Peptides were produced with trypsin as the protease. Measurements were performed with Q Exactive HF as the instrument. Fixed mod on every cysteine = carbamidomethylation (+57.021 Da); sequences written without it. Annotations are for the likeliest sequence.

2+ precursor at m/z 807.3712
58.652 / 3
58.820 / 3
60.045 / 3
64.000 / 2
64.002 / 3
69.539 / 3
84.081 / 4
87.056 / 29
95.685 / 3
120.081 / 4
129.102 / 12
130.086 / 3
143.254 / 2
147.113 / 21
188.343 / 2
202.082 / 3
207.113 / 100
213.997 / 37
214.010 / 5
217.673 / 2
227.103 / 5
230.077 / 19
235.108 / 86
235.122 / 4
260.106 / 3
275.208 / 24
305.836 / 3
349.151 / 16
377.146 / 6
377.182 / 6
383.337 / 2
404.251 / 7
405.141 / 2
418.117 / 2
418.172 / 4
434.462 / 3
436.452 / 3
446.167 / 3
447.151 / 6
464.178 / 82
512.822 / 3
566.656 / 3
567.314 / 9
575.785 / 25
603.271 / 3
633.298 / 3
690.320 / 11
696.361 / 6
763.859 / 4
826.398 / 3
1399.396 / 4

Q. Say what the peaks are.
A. 147.113: y1 +K, 275.208: y2 +K, 404.251: y3 +E, 567.314: y4 +Y, 696.361: y5 +E, 575.785: y9++, 633.298: y10++ +D, 690.320: y11++ +N, 763.859: y12++ +F, 235.108: b2 +SF, 349.151: b3 +N, 464.178: b4 +D, 129.102: y1-H2O, 130.086: y1-NH3, 446.167: b4-H2O, 447.151: b4-NH3, 60.045: a1, 207.113: a2, 202.082: internal ND-CO, 227.103: internal PE, 230.077: internal ND, 377.146: internal FND, 84.081: Imm-K-NH3, 87.056: Imm-N, 120.081: Imm-F

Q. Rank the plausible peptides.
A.
* SFNDPEVEEYEKK (0.99)